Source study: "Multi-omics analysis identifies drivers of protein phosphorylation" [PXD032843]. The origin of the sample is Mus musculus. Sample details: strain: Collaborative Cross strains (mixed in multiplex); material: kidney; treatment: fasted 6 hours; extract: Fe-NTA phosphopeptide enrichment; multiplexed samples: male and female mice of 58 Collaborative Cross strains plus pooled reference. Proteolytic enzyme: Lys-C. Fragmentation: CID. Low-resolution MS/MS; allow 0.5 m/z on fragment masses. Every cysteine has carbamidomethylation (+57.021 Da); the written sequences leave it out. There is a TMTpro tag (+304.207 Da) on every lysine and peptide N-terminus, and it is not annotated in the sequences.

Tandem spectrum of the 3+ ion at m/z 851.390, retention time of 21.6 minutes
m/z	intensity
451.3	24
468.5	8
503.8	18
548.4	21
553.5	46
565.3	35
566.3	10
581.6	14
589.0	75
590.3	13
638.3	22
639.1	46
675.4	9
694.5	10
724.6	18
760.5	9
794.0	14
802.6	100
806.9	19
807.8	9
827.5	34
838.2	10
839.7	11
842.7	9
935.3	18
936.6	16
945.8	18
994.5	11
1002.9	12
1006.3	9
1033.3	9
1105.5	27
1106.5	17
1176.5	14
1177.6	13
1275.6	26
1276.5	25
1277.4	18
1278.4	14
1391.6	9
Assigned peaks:
- 451.3: y1
- 548.4: y2-NH3
- 565.3: y2
- 566.3: y2 iso1
- 589.0: b8++
- 638.3: b9++
- 639.1: y8++
- 675.4: y10-H3PO4++
- 694.5: y3
- 724.6: y10++ or y11-H3PO4++
- 760.5: b11++
- 935.3: y6-H3PO4
- 945.8: b15-H3PO4++
- 994.5: b15++
- 1002.9: b16-H3PO4++
- 1006.3: b6
- 1033.3: y6
- 1105.5: b7
- 1106.5: b7 iso1
- 1176.5: b8
- 1177.6: b8 iso1
- 1275.6: b9
- 1276.5: b9 iso1
Rank 1: EEGEQEVAVDEGS[Phospho]DENK (very strong)
Matched intensity: 57% | Backbone bonds with an ion: 8 of 16 | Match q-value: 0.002 | Protein match: High mobility group nucleosome-binding domain-containing protein 5 (Hmgn5, Q9JL35) | Residues: 364-380 | Protein's organism: Mus musculus | Observed mass: 2551.148 Da